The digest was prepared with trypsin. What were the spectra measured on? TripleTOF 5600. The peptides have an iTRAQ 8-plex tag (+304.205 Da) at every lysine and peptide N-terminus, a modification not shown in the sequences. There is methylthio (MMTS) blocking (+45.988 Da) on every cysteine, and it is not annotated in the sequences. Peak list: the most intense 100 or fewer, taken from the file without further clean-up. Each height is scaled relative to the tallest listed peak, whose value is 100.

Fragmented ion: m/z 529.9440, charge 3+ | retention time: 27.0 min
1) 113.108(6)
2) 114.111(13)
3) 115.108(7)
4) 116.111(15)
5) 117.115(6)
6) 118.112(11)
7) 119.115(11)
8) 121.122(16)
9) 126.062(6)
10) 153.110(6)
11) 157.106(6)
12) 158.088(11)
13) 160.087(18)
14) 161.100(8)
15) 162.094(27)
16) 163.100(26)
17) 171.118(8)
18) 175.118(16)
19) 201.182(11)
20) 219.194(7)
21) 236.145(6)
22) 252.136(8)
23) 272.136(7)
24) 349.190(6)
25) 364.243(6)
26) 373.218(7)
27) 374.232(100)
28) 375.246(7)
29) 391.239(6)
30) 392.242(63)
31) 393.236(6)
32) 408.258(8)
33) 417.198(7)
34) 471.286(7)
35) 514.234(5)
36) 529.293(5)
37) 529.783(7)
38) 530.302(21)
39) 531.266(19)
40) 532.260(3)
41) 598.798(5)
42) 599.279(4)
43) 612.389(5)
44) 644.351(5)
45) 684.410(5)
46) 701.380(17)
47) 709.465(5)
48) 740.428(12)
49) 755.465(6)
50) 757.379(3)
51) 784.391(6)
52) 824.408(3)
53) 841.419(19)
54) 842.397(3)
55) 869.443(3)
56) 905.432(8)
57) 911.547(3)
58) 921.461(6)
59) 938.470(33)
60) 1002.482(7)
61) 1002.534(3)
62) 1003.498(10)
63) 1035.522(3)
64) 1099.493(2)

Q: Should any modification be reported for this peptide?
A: Yes, the peptide bears oxidation on M6.

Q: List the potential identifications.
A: SPPPGM(+15.99)GLNQNR (prob. 99%)

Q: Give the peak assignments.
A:
113.108 → reporter ion
114.111 → reporter ion
115.108 → reporter ion
116.111 → reporter ion
117.115 → reporter ion
118.112 → reporter ion
119.115 → reporter ion
121.122 → reporter ion
175.118 → y1
252.136 → int PPG
272.136 → y2-NH3
349.190 → int PPPG
392.242 → b1
471.286 → b2-H2O
514.234 → y4-NH3
598.798 → y11++
644.351 → y5
701.380 → y6
740.428 → b5
869.443 → b6-H2O
905.432 → y8
1002.482 → y9

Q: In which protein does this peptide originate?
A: Splicing factor, proline- and glutamine-rich (SFPQ, P23246), residues 33 to 44.

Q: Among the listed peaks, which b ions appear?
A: b1 and b5.

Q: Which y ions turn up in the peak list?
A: y1, y5, y6, y8, y9 and y11.